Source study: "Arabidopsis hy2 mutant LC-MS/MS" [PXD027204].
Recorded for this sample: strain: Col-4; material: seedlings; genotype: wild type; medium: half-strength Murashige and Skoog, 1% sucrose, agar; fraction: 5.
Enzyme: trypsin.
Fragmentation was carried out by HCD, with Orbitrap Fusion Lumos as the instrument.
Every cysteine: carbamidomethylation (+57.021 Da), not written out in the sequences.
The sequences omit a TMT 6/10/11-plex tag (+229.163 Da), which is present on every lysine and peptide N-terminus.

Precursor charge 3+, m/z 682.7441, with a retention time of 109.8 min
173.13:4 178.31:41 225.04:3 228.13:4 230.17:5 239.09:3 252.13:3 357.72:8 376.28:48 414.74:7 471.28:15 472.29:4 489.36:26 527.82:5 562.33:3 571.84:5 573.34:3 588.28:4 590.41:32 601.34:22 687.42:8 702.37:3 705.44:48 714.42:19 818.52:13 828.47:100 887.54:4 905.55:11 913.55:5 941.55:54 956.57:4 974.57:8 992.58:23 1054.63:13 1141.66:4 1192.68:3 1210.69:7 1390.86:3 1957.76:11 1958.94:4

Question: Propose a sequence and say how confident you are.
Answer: ELELNLLSSLDTLK
Confidence: very strong

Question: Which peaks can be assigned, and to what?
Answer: 828.47 b5, 941.55 b6, 705.44 y4, 376.28 y1, 590.41 y3, 489.36 y2, 992.58 y7, 601.34 b3, 714.42 b4, 1054.63 b7, 818.52 y5, 905.55 y6, 687.42 y4-H2O, 974.57 y7-H2O, 1210.69 b9-H2O, 230.17 intact tag, 913.55 a6, 228.13 internal LN, 887.54 y6-H2O, 1141.66 b8, 472.29 b2, 573.34 a3

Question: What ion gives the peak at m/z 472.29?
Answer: You are looking at b2 at m/z 472.29, which corresponds to the first 2 residues (EL), charge 1+.

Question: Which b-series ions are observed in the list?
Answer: b2, b3, b4, b5, b6, b7 and b8.

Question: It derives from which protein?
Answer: Calcium-dependent lipid-binding protein (CLB, Q9LEX1), residues 359 to 372; the same sequence is also encoded elsewhere (other genes: 2).

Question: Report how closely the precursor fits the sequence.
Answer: Using the theoretical m/z of 682.7415, one obtains an error of +3.9 ppm.